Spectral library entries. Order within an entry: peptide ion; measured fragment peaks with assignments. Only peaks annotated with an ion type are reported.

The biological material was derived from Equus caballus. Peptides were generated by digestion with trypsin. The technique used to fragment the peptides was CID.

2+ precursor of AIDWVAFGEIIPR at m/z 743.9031
[86.095 75][immonium L/I]  [157.133 357][a2]  [159.091 495][immonium W]  [185.127 191][b2]  [272.170 1000][y2]  [274.117 93][int(DW-CO)]
[300.154 682][b3]  [302.111 257][int(DW)]  [385.252 342][y3]  [401.179 295][int(DWV)]  [458.237 301][a4]  [472.213 379][int(DWVA)]
[486.232 631][b4]  [498.336 131][y4]  [557.303 269][a5]  [585.298 343][b5]  [594.319 76][y10++]  [627.374 59][y5]
[656.334 136][b6]  [666.390 71][y6-H2O]  [684.397 543][y6]  [775.407 57][a7]  [803.408 253][b7]  [831.468 630][y7]
[860.426 122][b8]  [902.503 807][y8]  [989.467 74][b9]  [1001.568 324][y9]  [1102.538 118][b10]  [1103.542 124][b10 isotope]
[1187.640 71][y10]  [1188.652 100][y10 isotope]  [1215.645 65][b11]
Chance of being right: 99%